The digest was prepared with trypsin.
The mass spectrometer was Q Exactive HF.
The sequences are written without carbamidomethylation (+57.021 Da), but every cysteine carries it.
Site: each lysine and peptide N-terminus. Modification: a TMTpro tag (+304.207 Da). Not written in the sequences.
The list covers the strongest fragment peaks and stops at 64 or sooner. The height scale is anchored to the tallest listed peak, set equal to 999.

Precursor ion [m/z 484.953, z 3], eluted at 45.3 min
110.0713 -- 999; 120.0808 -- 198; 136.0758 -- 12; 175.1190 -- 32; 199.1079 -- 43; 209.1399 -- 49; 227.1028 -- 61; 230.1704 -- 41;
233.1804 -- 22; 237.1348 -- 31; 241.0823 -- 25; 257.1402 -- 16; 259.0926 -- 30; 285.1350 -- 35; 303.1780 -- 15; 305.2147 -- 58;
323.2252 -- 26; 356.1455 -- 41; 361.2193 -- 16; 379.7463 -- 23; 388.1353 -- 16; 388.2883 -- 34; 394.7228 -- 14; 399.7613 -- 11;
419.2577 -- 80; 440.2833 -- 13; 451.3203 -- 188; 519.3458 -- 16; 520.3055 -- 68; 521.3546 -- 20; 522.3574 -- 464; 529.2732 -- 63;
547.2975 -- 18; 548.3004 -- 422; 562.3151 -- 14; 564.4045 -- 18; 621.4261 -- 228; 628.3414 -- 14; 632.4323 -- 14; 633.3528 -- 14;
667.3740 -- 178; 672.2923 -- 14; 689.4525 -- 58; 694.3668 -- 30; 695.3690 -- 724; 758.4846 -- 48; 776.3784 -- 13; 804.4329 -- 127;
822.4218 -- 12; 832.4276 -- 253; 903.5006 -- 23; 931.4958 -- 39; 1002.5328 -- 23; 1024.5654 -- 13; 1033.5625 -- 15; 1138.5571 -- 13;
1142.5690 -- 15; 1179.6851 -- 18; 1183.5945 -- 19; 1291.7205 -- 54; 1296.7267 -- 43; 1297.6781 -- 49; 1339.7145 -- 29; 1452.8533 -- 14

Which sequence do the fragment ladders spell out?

The precursor ion (m/z 484.953, charge 3+) has a neutral mass of 1451.837 Da.

Stepping through the y ions from the C-terminus, beginning from water plus a proton (19.018):
y1 451.3203: +432.3025 = K(+304.21)
y2 522.3574: +71.0371 = A
y3 621.4261: +99.0687 = V
y4 758.4846: +137.0585 = H
End of the y ladder to MH+: 694.36 = residues left unassigned

b series, read from the N-terminus, starting from a proton (1.007):
b1 419.2577: +418.2504 = N with the terminal +304.21
b2 548.3004: +129.0427 = E
b3 695.3690: +147.0686 = F
b4 832.4276: +137.0586 = H
b5 931.4958: +99.0682 = V
b6 1002.5328: +71.0370 = A
Subtracting water and the last b ion from MH+: 432.30 = K(+304.21)

The matched sequence, NEFHVAK, has a theoretical mass of 1451.838 Da.

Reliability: 0.99
Assigned peaks: y1 451.3203, y2 522.3574, y3 621.4261, y4 758.4846, y4^2+ 379.7463, b1 419.2577, b2 548.3004, b3 695.3690, b4 832.4276, b5 931.4958, b6 1002.5328, a2 520.3055, a3 667.3740, a4 804.4329, a5 903.5006, precursor 1452.8533, internal HV-28 209.1399, internal HV 237.1348, internal FH-28 257.1402, internal FH 285.1350, immonium H 110.0713, immonium F 120.0808, tag ion 305.2147
Probable co-eluting peptide: TLIGHVPEQR (3+, m/z 485.29): y1 175.1190, y2 303.1780, b2 519.3458, y4 529.2732, y5 628.3414, b3 632.4323, b4 689.4525, y7 822.4218